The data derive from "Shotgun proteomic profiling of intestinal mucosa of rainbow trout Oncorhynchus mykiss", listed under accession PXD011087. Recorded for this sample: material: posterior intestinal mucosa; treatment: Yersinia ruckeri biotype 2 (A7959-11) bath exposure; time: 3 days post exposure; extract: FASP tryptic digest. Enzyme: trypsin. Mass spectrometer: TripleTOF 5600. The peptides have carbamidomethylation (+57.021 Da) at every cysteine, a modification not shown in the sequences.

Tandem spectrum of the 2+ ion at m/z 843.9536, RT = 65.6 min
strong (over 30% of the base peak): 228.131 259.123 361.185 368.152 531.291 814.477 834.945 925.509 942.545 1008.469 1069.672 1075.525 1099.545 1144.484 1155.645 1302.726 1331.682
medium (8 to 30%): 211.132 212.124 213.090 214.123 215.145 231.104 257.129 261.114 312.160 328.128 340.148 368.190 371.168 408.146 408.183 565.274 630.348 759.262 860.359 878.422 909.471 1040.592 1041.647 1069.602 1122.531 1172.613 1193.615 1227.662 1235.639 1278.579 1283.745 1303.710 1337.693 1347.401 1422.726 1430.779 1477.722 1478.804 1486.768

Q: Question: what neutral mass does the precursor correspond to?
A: It comes to 1685.893 Da, via (m/z − 1.00728) × 2.

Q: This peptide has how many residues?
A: Its length is 15 residues.

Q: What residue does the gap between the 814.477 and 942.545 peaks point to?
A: Gap: 128.068 | Match: glutamine (Q) | Residue mass: 128.059

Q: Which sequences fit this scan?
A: QQQFNVQALVAVGER
Reliability: 99%

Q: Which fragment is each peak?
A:
* 361.185 = y3
* 531.291 = y5
* 630.348 = y6
* 814.477 = y8
* 942.545 = y9
* 1155.645 = y11
* 1302.726 = y12
* 1430.779 = y13
* 257.129 = b2
* 1227.662 = b11
* 925.509 = y9-NH3
* 368.152 = b3-NH3
* 834.945 = p-H2O++

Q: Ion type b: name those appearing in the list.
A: b2 and b11.